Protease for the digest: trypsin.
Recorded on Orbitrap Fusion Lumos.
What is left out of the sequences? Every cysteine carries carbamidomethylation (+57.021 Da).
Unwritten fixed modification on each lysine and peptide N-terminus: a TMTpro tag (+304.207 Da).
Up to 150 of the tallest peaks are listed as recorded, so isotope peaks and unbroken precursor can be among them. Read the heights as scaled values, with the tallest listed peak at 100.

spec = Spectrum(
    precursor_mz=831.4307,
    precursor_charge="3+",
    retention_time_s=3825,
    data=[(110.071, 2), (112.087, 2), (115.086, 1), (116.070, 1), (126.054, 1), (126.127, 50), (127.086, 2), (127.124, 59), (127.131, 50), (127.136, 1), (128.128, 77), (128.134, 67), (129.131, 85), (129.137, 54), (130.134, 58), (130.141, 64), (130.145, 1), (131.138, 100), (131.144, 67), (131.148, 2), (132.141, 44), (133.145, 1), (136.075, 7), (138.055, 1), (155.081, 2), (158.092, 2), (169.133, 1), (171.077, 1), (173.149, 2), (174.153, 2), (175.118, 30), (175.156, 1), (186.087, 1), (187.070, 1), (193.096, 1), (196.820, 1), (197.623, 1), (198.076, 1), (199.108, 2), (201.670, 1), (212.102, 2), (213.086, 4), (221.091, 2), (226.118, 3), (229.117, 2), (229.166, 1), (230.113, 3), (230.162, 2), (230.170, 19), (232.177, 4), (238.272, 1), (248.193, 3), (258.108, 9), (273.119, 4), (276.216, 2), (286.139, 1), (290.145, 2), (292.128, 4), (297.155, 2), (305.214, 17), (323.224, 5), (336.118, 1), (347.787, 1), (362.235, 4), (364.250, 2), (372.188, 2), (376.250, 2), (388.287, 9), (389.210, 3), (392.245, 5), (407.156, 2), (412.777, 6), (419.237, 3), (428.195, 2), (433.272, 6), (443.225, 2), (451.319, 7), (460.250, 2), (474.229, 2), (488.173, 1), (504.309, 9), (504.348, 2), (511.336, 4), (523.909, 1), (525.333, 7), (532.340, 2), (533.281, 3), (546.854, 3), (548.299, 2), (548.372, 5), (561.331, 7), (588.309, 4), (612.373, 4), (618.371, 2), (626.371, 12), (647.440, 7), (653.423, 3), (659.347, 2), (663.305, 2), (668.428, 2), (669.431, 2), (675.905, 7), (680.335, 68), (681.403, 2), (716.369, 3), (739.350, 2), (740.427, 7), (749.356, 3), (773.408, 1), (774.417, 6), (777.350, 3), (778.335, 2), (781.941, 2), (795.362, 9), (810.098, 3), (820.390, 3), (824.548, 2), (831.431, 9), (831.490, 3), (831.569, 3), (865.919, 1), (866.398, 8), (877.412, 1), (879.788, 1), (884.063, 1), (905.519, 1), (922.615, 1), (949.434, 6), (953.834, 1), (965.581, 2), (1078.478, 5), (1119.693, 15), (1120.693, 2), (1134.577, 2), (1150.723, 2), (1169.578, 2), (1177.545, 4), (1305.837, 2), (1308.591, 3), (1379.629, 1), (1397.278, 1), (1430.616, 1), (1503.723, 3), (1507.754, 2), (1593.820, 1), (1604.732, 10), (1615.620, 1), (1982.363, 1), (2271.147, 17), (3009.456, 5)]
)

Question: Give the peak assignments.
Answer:
Imm-R-NH3: 112.09
reporter ion: 126.13
reporter ion: 127.12
reporter ion: 127.13
reporter ion: 127.14
reporter ion: 128.13
reporter ion: 128.13
reporter ion: 129.13
reporter ion: 129.14
reporter ion: 130.13
reporter ion: 130.14
reporter ion: 130.15
reporter ion: 131.14
reporter ion: 131.14
reporter ion: 131.15
reporter ion: 132.14
reporter ion: 133.15
Imm-Y: 136.08
y1-NH3: 158.09
y1: 175.12
int PGA: 226.12
y2-NH3: 273.12
int AVD: 286.14
y2: 290.15
int GYA: 292.13
int PGAA: 297.16
tag ion: 305.21
int DGY: 336.12
a1: 364.25
y3-NH3: 372.19
y3: 389.21
b1: 392.25
int ADGY: 407.16
b2++: 412.78
int PGAAM: 428.20
y4-NH3: 443.23
y4: 460.25
b5++: 525.33
b7++: 626.37
y6-NH3: 663.31
b8++: 675.91
y6: 680.34
b9++: 740.43
y7-H2O: 777.35
y7-NH3: 778.34
y7: 795.36
precursor-CH4SO+++: 810.10
b2: 824.55
precursor+++: 831.43
y8: 866.40
y9-CH4SO: 949.43
y10-CH4SO: 1078.48
y11-CH4SO: 1177.55
y12-CH4SO: 1308.59
y13-CH4SO: 1379.63
y16-CH4SO: 1604.73

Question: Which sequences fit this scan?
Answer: SKPGAAMVEM(ox)ADGYAVDR (confidence 99%)

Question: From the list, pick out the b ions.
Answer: b1, b2, b5, b7, b8 and b9.